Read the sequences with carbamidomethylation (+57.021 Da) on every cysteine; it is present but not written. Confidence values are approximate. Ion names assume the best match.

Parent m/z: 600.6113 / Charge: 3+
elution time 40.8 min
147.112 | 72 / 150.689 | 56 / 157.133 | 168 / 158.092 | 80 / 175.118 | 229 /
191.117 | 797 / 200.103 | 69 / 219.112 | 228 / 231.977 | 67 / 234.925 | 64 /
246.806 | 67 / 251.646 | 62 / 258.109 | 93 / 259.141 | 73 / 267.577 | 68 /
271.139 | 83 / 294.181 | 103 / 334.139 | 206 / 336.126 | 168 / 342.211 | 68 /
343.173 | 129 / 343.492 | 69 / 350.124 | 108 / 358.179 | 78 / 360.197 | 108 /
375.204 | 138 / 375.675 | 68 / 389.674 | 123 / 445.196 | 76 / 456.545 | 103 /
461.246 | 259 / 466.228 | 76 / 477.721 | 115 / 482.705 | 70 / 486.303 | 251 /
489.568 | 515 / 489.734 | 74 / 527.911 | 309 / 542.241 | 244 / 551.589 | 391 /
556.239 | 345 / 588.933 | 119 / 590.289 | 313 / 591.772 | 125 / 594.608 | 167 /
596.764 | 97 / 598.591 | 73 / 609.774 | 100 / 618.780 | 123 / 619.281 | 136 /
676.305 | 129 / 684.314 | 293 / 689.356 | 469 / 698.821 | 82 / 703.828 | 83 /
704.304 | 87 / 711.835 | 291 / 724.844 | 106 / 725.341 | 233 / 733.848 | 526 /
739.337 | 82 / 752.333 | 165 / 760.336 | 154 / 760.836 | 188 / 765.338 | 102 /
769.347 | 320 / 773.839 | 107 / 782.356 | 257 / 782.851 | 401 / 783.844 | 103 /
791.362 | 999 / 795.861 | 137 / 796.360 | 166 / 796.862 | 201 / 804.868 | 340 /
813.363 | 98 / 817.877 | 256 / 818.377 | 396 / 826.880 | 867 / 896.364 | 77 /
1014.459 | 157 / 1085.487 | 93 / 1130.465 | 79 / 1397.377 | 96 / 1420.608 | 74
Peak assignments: 158.092 = y1-17, 175.118 = y1, 191.117 = a2, 219.112 = b2, 334.139 = b3, 343.173 = y3-17, 360.197 = y3, 461.246 = y4, 489.568 = y13^3, 527.911 = y14^3, 551.589 = y15^3, 590.289 = y5, 594.608 = parent-18^3, 618.780 = y11-17^2, 619.281 = y11-17^2 M+1, 684.314 = y12^2, 689.356 = y6, 724.844 = y13-18^2, 725.341 = y13-17^2, 733.848 = y13^2, 782.356 = y14-18^2, 782.851 = y14-17^2, 791.362 = y14^2, 817.877 = y15-18^2, 818.377 = y15-18^2 M+1, 826.880 = y15^2
Peptide matches:
#1 FADVNNIGLEVETNAR + a calcium ion in place of two protons (+37.947 Da) (site open): strong
Protein match: TonB-dependent receptor (Fjoh_1260, A5FKG9) | Residues: 706-721

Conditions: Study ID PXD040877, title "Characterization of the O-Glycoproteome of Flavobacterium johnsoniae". Species sampled: Flavobacterium johnsoniae UW101. Recorded for this sample: strain: UW101; extract: SDS-PAGE gel bands, trypsin digest. Digest: trypsin. These spectra were measured on Orbitrap Fusion Lumos.